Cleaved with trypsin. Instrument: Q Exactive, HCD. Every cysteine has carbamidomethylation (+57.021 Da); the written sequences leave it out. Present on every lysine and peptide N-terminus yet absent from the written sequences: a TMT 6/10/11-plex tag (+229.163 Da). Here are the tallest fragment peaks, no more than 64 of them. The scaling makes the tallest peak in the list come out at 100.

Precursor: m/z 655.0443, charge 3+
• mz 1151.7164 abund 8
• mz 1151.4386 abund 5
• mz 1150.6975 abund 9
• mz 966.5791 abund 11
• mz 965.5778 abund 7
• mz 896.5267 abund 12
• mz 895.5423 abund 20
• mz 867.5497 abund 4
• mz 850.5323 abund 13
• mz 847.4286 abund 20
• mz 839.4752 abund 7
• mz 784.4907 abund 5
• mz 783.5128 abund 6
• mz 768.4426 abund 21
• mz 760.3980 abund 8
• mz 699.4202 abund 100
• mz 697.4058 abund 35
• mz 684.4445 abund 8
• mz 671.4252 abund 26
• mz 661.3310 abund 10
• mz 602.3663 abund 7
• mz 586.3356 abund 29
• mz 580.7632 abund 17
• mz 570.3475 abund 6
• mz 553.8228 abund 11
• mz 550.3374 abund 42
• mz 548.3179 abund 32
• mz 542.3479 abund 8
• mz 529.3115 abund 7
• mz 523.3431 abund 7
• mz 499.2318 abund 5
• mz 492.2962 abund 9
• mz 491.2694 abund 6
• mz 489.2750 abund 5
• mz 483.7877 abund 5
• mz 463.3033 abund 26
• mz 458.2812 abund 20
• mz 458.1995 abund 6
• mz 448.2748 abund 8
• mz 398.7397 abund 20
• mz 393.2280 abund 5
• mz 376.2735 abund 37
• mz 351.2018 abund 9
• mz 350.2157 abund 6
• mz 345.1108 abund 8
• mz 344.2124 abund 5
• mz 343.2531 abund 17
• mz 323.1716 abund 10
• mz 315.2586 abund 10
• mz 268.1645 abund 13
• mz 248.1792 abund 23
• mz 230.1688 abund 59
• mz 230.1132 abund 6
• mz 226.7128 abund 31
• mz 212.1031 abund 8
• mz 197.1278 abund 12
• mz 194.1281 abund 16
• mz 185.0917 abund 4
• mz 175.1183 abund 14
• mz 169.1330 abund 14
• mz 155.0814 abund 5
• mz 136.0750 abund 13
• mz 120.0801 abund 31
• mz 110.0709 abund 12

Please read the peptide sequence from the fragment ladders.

Precursor m/z 655.0443, charge 3+, neutral mass 1962.111 Da.

y series, C-terminal end first, starting from the mass of water plus a proton (19.018):
y1 376.2735: +357.2557 = K(+229.16)
y2 463.3033: +87.0298 = S
y3 550.3374: +87.0341 = S
y4 697.4058: +147.0684 = F
y5 768.4426: +71.0368 = A
y6 839.4752: +71.0326 = A
From the final y ion to the full peptide (MH+): 1123.64 = residues left unassigned

b series, reading in from the N-terminus, initial value a proton (1.007):
b1 343.2531: +342.2458 = L/I with the terminal +229.16
b3 529.3115: +186.0584 = tentatively A + D, or E + G, order unknown
b4 586.3356: +57.0241 = G
b5 699.4202: +113.0846 = L/I
b7 895.5423: +196.1221 = tentatively P + V, order unknown
b8 966.5791: +71.0368 = A

Given the precursor mass, the b ion at 966.5791 and the y ion at 839.4752 break bonds that are 158.07 apart: tentatively A + S, or G + T, order unknown

Putting the steps together: L{186.0584}GL{196.1221}A{158.07}AAFSSK. This is not a full sequence. I and L are not distinguished.

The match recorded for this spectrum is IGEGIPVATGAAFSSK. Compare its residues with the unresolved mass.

The gap of 186.0584 is GE, calculated 186.064.
The gap of 196.1221 is PV, calculated 196.121.
The gap of 158.07 is TG, calculated 158.069.
Calculated mass 1962.119 Da; observed 1962.111 Da.

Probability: 99%
Peak assignments: [(699.4202, "b5"), (230.1688, "tag ion"), (550.3374, "y3"), (376.2735, "y1"), (697.4058, "y4"), (120.0801, "imm F"), (586.3356, "b4"), (463.3033, "y2"), (671.4252, "a5"), (768.4426, "y5"), (895.5423, "b7"), (343.2531, "b1"), (169.1330, "internal PV-CO"), (268.1645, "internal GIP"), (197.1278, "internal PV"), (966.5791, "b8"), (315.2586, "a1"), (212.1031, "internal ATG-H2O"), (839.4752, "y6"), (529.3115, "b3"), (230.1132, "internal ATG"), (867.5497, "a7")]